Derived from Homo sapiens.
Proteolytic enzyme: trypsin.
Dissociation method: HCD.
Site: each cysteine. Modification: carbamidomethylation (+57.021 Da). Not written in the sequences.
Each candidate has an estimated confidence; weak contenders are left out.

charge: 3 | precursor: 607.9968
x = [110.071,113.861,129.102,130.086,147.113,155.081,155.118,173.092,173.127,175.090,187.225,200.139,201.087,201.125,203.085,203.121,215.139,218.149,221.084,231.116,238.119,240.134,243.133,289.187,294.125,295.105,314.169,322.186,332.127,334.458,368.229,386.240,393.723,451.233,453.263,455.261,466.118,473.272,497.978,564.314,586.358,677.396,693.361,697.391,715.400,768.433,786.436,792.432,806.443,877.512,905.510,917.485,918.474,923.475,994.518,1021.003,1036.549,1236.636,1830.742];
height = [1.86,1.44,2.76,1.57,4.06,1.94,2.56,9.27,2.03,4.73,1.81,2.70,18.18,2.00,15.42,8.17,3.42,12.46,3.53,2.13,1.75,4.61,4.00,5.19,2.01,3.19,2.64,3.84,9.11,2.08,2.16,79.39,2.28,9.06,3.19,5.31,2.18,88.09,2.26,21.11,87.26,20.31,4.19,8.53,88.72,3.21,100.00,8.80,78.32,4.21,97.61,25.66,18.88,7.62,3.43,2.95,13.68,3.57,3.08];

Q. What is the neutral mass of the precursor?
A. Neutral mass: 1820.969 Da; formula: (m/z − 1.00728) × 3.

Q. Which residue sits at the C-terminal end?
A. K (lysine).

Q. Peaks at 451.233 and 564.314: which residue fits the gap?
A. The residue matching the gap of 113.081 is leucine or isoleucine (L/I), residue mass 113.084.

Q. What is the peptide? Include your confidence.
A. AIHELIQ[+0.9840]VMAELSPAAK
Certainty: confident

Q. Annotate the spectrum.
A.
- immonium H, 110.071
- y1-H2O, 129.102
- y1-NH3, 130.086
- y1, 147.113
- int AE-CO, 173.092
- int MA-CO, 175.090
- y2-H2O, 200.139
- int AE, 201.087
- y2-NH3, 201.125
- int MA, 203.085
- int VM-CO, 203.121
- int EL-CO, 215.139
- y2, 218.149
- int VM, 231.116
- int PAA, 240.134
- int EL, 243.133
- y3, 289.187
- int AEL, 314.169
- b3, 322.186
- int MAE, 332.127
- y4-H2O, 368.229
- y4, 386.240
- y8^2, 393.723
- b4, 451.233
- b8^2, 453.263
- y5-H2O, 455.261
- y5, 473.272
- b5, 564.314
- y6, 586.358
- b6, 677.396
- y7-H2O, 697.391
- y7, 715.400
- y8-H2O, 768.433
- y8, 786.436
- b7, 806.443
- a8, 877.512
- b8, 905.510
- y9, 917.485
- b9, 1036.549
- b11, 1236.636

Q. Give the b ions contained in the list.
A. b3, b4, b5, b6, b7, b8, b9 and b11.

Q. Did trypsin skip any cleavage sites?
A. Missed sites: 0.

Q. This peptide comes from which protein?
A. Interferon gamma (IFNG, P01579), residues 132 to 148.

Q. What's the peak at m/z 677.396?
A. m/z 677.396 = b6; the first 6 residues (AIHELI), charge 1+.